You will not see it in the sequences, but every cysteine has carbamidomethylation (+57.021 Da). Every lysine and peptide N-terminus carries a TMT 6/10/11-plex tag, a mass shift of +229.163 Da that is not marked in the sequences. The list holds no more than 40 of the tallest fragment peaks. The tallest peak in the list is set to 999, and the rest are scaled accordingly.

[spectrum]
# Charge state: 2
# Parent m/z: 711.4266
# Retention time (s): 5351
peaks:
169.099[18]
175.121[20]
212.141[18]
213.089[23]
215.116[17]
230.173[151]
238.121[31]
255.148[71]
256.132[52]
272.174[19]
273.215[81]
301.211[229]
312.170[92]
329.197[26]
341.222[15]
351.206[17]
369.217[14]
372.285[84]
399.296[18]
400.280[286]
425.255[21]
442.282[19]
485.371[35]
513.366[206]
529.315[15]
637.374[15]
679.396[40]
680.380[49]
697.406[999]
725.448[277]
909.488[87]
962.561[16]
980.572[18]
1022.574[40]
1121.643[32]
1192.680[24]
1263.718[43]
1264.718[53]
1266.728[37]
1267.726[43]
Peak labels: 697.406 [y7]; 400.280 [b2]; 725.448 [b5]; 301.211 [b1]; 513.366 [b3]; 230.173 [whole tag]; 312.170 [y3-NH3]; 909.488 [y9]; 372.285 [a2]; 273.215 [a1]; 255.148 [y2-NH3]; 256.132 [PAS internal]; 680.380 [y7-NH3]; 1022.574 [y10]; 679.396 [y7-H2O]; 485.371 [a3]; 1121.643 [y11]; 238.121 [PAS-H2O internal]; 329.197 [y3]; 213.089 [PD internal]; 425.255 [y4-NH3]; 175.121 [y1]; 442.282 [y4]; 272.174 [y2]; 169.099 [PA internal]; 980.572 [b8]; 962.561 [b8-H2O]; 529.315 [y5]; 369.217 [PASL internal]
Top candidate: AVLPDPASLGPR - almost certain
Chemical formula: C61[13C]4H109N16[15N]O18; Calculated mass: 1420.8241 Da; Error: +10.2 ppm; Backbone bonds with an ion: 9 of 11; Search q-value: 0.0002; Source protein: Saccharopine dehydrogenase (Dhaf_1555, B8FP80); Species: Desulfitobacterium hafniense; Neutral mass: 1420.839 Da; Stretches of unproven order: P4-D5, P6-A7

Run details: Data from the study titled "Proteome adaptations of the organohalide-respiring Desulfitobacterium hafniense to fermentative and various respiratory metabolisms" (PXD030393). The sample originates from Desulfitobacterium hafniense DCB-2. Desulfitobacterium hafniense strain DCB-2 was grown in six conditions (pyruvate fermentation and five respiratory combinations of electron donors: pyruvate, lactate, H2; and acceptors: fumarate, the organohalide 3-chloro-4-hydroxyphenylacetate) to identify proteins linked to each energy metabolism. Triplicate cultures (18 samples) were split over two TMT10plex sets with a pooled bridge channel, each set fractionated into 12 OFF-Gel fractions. Proteins were subjected to digestion with trypsin. For these measurements the instrument was Orbitrap Fusion Lumos and fragmentation was done by HCD.